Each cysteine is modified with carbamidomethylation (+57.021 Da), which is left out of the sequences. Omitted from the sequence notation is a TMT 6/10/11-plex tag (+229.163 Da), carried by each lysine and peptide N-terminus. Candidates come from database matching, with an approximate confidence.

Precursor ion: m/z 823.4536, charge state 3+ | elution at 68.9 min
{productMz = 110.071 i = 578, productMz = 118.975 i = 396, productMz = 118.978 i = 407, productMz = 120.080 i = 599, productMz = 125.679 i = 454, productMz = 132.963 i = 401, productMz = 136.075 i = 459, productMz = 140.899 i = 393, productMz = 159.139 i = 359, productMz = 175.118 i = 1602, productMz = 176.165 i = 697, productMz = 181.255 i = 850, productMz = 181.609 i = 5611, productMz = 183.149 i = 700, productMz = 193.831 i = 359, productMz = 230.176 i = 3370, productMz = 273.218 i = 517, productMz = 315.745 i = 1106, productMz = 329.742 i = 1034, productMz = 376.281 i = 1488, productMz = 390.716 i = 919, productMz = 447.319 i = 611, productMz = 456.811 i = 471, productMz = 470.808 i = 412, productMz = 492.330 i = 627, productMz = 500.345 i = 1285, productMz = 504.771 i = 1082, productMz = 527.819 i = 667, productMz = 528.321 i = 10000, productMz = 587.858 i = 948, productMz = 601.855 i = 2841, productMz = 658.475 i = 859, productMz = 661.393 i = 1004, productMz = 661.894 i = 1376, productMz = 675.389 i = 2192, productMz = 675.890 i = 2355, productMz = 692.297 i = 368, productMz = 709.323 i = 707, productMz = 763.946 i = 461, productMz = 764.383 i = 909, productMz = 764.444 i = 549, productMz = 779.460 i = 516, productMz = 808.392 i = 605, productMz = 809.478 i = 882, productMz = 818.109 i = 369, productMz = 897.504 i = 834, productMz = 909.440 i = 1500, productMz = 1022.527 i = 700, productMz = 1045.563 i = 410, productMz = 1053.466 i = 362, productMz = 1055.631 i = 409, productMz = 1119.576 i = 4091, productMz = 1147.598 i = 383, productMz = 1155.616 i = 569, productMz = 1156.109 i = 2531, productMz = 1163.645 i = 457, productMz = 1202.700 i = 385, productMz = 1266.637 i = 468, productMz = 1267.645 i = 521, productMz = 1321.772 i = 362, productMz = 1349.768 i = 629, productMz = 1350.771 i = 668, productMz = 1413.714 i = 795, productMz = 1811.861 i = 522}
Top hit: AKPGQDFFPLTVNYQER
ID confidence: confident, 99%
Modifications: only the fixed ones | Molecular formula: C108[13C]8H176N26[15N]2O31 | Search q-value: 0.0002 | Protein match: Polyribonucleotide nucleotidyltransferase (pnp, Q8X9M3) | Organism: Escherichia coli | Order taken from the database: A1-K2, P3-Q5, N13-E16
Peaks accounted for:
* 120.080 = immonium F
* 136.075 = immonium Y
* 175.118 = y1
* 273.218 = a1
* 329.742 = b2^2
* 470.808 = b5^2
* 528.321 = b6^2
* 601.855 = b7^2
* 658.475 = b2
* 675.389 = b8^2
* 675.890 = b8^2 iso1
* 692.297 = y5-17
* 709.323 = y5
* 808.392 = y6
* 909.440 = y7
* 1022.527 = y8
* 1055.631 = b6
* 1119.576 = y9
* 1147.598 = b16^2
* 1202.700 = b7
* 1266.637 = y10
* 1267.645 = y10 iso1
* 1321.772 = a8
* 1349.768 = b8
* 1350.771 = b8 iso1
* 1413.714 = y11

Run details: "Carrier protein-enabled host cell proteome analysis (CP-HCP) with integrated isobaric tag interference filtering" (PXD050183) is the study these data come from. The sample under study is from Escherichia coli. Sample details: strain: DH5-alpha; material: cell lysate digest; medium: LB broth. The sample was digested using trypsin. Peptides were fragmented with HCD and the spectra were recorded on Orbitrap Fusion.